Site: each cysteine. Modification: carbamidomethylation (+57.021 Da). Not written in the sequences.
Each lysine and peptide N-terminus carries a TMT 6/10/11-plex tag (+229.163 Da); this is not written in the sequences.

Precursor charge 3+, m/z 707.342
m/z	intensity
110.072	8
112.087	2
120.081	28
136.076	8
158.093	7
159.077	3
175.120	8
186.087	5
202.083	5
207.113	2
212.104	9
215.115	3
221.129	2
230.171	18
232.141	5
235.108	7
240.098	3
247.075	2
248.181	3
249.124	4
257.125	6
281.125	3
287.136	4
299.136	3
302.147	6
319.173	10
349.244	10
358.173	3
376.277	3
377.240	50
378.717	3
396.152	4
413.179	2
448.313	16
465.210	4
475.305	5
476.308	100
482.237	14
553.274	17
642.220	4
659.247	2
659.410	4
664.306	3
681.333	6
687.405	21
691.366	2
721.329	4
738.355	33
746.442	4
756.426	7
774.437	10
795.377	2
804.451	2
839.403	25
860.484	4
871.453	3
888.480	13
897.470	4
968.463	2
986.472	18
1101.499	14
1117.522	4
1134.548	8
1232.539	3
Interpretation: FVPNSNMN(deam)FTGQAYSGR (prob. 0.99)
Bond coverage: 15 of 16
Taxon: Mus musculus
Measured neutral mass: 2119.004 Da
Order not shown by the fragments: P3-N4
Assignments: b2+ 476.308 | b1+ 377.240 | y7+ 738.355 | Imm-F 120.081 | y8+ 839.403 | b4+ 687.405 | y9+ 986.472 | intact tag 230.171 | y5+ 553.274 | a2+ 448.313 | y10+ 1101.499 | y4+ 482.237 | b6+ 888.480 | b5+ 774.437 | a1+ 349.244 | y3+ 319.173 | int(PN) 212.104 | b8+ 1134.548 | y1+ 175.120 | Imm-Y 136.076 | y1-NH3+ 158.093 | b5-H2O+ 756.426 | int(AY) 235.108 | int(GQA) 257.125 | y3-NH3+ 302.147 | y6+ 681.333 | int(GQ) 186.087 | int(NS) 202.083 | y2+ 232.141 | int(TGQ) 287.136 | a6+ 860.484 | a4+ 659.410 | b8-NH3+ 1117.522 | y4-NH3+ 465.210 | y7-NH3+ 721.329 | int(FT) 249.124 | a5+ 746.442 | y2-NH3+ 215.115 | b6-NH3+ 871.453 | int(TGQA) 358.173 | y11+ 1232.539 | y6-NH3+ 664.306 | int(PNS-H2O) 281.125 | int(PNS) 299.136 | int(TG) 159.077 | y9-H2O+ 968.463 | int(FT-CO) 221.129 | int(MN(deam)) 247.075 | int(PNSNMN(deam)) 659.247 | Imm-R-NH3 112.087 | int(AY-CO) 207.113 | int(PNSN) 413.179

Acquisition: The biological source of the sample is Mus musculus. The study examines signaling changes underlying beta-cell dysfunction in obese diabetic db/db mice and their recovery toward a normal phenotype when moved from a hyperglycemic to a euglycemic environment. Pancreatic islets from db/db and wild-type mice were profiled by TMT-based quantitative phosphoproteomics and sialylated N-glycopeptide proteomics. Recorded for this sample: strain: C57BL/6J; material: pancreatic islets.